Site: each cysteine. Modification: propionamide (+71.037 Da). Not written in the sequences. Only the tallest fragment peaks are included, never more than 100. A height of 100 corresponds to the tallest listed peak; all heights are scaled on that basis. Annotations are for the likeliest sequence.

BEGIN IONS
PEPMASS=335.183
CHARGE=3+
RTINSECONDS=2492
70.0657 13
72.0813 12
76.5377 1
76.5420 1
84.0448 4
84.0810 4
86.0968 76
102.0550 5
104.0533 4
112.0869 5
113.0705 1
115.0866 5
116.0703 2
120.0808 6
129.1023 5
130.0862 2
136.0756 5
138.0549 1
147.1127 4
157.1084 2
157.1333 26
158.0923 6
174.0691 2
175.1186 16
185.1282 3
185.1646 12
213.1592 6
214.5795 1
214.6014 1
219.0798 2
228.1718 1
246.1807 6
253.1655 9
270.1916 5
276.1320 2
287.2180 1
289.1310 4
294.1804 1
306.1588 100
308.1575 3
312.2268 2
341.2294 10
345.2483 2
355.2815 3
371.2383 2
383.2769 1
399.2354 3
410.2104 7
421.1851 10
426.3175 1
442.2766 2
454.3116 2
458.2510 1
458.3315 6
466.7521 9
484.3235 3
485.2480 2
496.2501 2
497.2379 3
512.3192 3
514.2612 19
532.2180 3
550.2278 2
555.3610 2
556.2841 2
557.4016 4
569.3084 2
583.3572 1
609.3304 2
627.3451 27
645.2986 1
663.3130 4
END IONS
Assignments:
175.1186 → y1+
306.1588 → y2+
421.1851 → y3+
550.2278 → y4+
663.3130 → y5+
410.2104 → y6++
466.7521 → y7++
185.1282 → b2+
341.2294 → b3+
454.3116 → b4+
583.3572 → b5+
157.1084 → y1-H2O+
158.0923 → y1-NH3+
289.1310 → y2-NH3+
532.2180 → y4-H2O+
645.2986 → y5-H2O+
157.1333 → a2+
426.3175 → a4+
555.3610 → a5+
270.1916 → int LR
383.2769 → int LRL
399.2354 → int RLE
512.3192 → int LRLE
514.2612 → int RLED
84.0448 → Imm-E-H2O
86.0968 → Imm-L/I
102.0550 → Imm-E
104.0533 → Imm-M
112.0869 → Imm-R-NH3
Best candidate: ALRLEDMR
Certainty: 99%
Modified residues: none; Chemical formula: C41H74N14O13S; Matched intensity: 65%; Backbone bonds with an ion: 7 of 7; Residues the ladder does not order: none

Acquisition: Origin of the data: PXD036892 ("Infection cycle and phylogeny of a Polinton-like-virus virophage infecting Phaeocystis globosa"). Proteins were digested with trypsin. Fragmentation method: HCD.